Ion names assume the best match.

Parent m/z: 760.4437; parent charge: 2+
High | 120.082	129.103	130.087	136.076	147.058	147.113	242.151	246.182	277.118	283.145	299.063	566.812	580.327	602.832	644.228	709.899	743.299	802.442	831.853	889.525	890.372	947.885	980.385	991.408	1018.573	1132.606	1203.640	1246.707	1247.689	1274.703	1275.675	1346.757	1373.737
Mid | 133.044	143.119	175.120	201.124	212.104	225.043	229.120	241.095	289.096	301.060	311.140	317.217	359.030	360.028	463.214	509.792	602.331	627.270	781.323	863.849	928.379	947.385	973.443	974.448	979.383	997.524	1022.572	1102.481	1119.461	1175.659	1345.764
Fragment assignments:
y(1): 147.113
y(2): 246.182
y(3): 317.217
b(2): 311.140
b(4): 580.327
b(7): 889.525
b(8): 1018.573
b(8)^2+: 509.792
b(9): 1132.606
b(9)^2+: 566.812
b(10): 1203.640
b(10)^2+: 602.331
b(11): 1274.703
b(12): 1373.737
y(1)-H2O: 129.103
y(1)-NH3: 130.087
a(2): 283.145
a(10): 1175.659
a(12): 1345.764
internal-AAV: 242.151
F immonium: 120.082
Y immonium: 136.076
Interpretation: FYIRPIVENAAVK
Probability: 0.99
Molecular formula: C72H114N18O18 | Calculated monoisotopic mass: 1518.8558 Da | Mass error: +11.2 ppm | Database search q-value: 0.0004 | From protein: Small ribosomal subunit protein eS26 (rps26, Q54TL8) | Organism: Dictyostelium discoideum | Order taken from the database: F1-Y2, I3-R4, P5-V7

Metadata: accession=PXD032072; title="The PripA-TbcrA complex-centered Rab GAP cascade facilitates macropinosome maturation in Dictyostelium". Sample origin: Dictyostelium discoideum. Enzyme used for proteolysis: trypsin. Acquisition details: instrument Q Exactive, fragmentation HCD.